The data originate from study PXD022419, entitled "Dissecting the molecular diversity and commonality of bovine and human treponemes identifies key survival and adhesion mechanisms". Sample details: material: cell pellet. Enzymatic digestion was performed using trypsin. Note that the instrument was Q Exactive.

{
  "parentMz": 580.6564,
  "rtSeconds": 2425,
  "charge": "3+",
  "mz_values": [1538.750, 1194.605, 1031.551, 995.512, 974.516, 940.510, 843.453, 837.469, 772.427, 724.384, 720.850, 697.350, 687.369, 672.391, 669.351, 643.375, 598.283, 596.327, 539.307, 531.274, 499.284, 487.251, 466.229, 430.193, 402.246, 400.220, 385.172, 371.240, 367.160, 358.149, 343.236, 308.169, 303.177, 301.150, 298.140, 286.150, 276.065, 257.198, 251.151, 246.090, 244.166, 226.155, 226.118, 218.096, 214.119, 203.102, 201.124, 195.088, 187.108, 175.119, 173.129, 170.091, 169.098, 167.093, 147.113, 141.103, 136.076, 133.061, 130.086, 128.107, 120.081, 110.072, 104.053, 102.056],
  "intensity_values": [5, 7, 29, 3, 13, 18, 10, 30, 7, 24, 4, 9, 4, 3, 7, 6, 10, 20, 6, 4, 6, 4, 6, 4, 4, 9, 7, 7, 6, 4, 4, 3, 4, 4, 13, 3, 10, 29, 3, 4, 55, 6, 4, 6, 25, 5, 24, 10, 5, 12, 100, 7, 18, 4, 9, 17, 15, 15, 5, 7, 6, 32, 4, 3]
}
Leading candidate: GVKDVSTIPAESVNVPK, high, 99%
Chemical formula: C76H130N20O26
Matched intensity: 29%
Backbone bonds with an ion: 10 of 16
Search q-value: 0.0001
From protein: Flagellar motor switch protein FliN (fliN, A0A0B7H0B5)
Position in protein: 154-170
Explained peaks: 102.056: imm. E | 130.086: y1-17 | 147.113: y1 | 226.155: y2-18 | 244.166: y2 | 257.198: a3 | 298.140: internal PAE | 301.150: internal SVN | 343.236: y3 | 385.172: internal PAES | 400.220: b4 | 430.193: internal ESVN | 499.284: b5 | 598.283: internal PAESVN | 643.375: y6 | 669.351: b7-18 | 687.369: b7 | 772.427: y7 | 843.453: y8 | 940.510: y9
Probable co-eluting peptide: SIVNMYGHLQGHVQR/3 at m/z 580.30, with 175.119: y1 | 201.124: b2 | 303.177: y2 | 402.246: y3 | 539.307: y4 | 596.327: y5 | 724.384: y6 | 837.469: y7 | 1031.551: y9